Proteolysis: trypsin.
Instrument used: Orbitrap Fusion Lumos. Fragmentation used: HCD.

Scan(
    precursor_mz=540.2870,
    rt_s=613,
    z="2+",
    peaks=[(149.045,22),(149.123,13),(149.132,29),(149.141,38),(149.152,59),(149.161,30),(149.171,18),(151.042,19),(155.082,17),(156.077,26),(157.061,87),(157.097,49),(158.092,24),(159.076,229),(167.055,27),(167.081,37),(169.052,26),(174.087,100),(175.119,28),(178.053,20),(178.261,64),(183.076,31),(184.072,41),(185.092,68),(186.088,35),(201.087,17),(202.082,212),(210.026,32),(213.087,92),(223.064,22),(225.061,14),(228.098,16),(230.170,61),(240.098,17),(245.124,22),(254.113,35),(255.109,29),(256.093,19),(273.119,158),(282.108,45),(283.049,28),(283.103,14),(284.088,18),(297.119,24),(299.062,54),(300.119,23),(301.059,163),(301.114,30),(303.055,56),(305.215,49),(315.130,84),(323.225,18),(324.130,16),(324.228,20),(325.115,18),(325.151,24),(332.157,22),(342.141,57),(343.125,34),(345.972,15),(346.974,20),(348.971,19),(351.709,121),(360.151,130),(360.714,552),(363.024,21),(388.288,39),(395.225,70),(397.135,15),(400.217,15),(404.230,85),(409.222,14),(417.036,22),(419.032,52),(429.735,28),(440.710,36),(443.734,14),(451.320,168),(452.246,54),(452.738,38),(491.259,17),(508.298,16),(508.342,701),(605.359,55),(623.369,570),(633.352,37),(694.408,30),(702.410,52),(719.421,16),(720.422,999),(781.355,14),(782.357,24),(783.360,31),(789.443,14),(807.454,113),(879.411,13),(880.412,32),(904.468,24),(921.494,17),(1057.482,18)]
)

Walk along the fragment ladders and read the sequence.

Precursor (2+) at m/z 540.2870: neutral mass 1078.559 Da.

y series read C-terminus first; origin at water plus a proton (19.018):
y1 451.320: +432.302 = K(+304.21)
y2 508.342: +57.022 = G
y3 623.369: +115.027 = D
y4 720.422: +97.053 = P
y5 807.454: +87.032 = S
y6 921.494: +114.040 = N
Step from the last y ion to MH+: 158.07 = a gap that may be A + S, or G + T (this step gives no order)

Stepping through the b ions from the N-terminus, beginning from a proton (1.007):
b2 159.076: +158.069 = a gap that may be A + S, or G + T (this step gives no order)
b3 273.119: +114.043 = N
b4 360.151: +87.032 = S

Sequence with mass gaps: (158.069 Da)NSPDGK(tmtpro).

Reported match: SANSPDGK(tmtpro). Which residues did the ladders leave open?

Gap 158.069 -> SA (158.069)
Its calculated mass is 1078.558 Da, and the precursor gives 1078.559.

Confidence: 99%
Fragment matches:
y4: 720.422
y2: 508.342
y3: 623.369
y4^2: 360.714
b2: 159.076
NS internal: 202.082
y1: 451.320
b3: 273.119
b4: 360.151
y4-18^2: 351.709
y5: 807.454
NS-28 internal: 174.087
PD internal: 213.087
y5^2: 404.230
y5-18^2: 395.225
SP internal: 185.092
b4-18: 342.141
y3-18: 605.359
y6-18^2: 452.246
y4-18: 702.410
SP-28 internal: 157.097
cleaved tag: 305.215
SPD-18 internal: 282.108
NS-18 internal: 184.072
y6-17^2: 452.738
SP-18 internal: 167.081
AN internal: 186.088
b4-17: 343.125
b3-18: 255.109
AN-28 internal: 158.092
y6-17: 904.468
SPD internal: 300.119
a4: 332.157
a3: 245.124
b3-17: 256.093
y6: 921.494
y5-18: 789.443